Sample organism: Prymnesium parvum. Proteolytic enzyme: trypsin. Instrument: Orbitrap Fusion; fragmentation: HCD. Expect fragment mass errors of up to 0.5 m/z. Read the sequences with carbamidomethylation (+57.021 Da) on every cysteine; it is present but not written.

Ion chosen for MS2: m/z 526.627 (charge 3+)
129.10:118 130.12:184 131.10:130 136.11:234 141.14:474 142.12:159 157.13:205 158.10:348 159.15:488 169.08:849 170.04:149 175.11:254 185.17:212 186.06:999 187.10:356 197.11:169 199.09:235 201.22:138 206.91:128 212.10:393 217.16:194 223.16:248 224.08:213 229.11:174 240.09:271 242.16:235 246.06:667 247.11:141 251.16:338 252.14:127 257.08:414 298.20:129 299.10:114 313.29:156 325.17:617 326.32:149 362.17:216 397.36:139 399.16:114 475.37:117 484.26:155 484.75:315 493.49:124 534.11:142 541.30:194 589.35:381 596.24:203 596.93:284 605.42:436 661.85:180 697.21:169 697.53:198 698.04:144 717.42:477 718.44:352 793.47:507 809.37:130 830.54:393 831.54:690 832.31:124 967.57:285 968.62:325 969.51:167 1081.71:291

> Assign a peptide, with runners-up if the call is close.
ANALQLHLQTLEAR
Match confidence: 0.99

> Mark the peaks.
157.13	y1-H2O
158.10	a2
169.08	b2-NH3
175.11	y1
186.06	b2
229.11	a3 or y2-NH3
240.09	b3-NH3
246.06	y2
257.08	b3
484.75	y8²⁺
541.30	y9²⁺
589.35	y5
661.85	y11²⁺
697.21	y12²⁺
717.42	y6
830.54	y7
967.57	y8

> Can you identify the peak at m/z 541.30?
The peak at m/z 541.30 comes from y9²⁺, that is, the last 9 residues (LHLQTLEAR), charge 2+.

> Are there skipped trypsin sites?
No missed cleavages.